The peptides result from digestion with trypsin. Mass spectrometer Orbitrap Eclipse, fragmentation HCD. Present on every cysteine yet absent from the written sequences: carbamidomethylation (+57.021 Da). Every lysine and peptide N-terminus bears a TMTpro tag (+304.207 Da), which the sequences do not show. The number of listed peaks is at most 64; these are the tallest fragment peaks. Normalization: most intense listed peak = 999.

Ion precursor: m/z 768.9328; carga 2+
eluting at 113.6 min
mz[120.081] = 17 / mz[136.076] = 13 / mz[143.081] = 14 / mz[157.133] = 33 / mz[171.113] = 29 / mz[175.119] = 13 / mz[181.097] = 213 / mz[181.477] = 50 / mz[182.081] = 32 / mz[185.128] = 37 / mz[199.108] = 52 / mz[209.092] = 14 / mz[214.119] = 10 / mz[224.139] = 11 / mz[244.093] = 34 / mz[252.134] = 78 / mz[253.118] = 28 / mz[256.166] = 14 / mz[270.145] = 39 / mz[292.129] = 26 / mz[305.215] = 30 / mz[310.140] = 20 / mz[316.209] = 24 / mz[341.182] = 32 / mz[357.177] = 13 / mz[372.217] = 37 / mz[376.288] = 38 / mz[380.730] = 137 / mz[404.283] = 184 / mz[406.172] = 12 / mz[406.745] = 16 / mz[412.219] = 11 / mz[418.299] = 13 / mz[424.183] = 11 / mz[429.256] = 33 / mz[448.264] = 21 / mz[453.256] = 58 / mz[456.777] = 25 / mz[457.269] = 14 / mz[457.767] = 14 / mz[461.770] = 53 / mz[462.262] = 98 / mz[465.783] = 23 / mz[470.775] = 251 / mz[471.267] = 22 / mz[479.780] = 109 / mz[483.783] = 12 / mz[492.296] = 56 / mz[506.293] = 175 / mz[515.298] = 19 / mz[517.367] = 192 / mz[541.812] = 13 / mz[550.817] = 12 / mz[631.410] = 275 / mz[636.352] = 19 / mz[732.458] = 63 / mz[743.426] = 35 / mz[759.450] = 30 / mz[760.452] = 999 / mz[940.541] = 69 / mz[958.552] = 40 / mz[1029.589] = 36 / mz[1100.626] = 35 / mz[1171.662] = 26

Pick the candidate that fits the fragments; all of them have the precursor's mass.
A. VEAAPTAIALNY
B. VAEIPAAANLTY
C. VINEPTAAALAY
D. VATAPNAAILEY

C = VINEPTAAALAY. In terms of matched b and y ions, the counts are 2 for A, 2 for B, 10 for C and 2 for D.

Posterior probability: 0.99
Ion assignments: b4 = 760.452, b3 = 631.410, int(PT-H2O) = 181.097, b2 = 517.367, b1 = 404.283, int(PTA-H2O) = 252.134, b6-H2O = 940.541, a4 = 732.458, int(PT) = 199.108, b6 = 958.552, int(PTA) = 270.145, a1 = 376.288, int(AL) = 185.128, b7 = 1029.589, b8 = 1100.626, b4-NH3 = 743.426, int(NE) = 244.093, int(AL-CO) = 157.133, int(PTAA) = 341.182, y1 = 182.081, intact tag = 305.215, int(PT-CO) = 171.113, y2 = 253.118, b9 = 1171.662, int(AAL) = 256.166, int(AA) = 143.081, immonium Y = 136.076, int(INE) = 357.177, int(PTAAA) = 412.219, int(AAA) = 214.119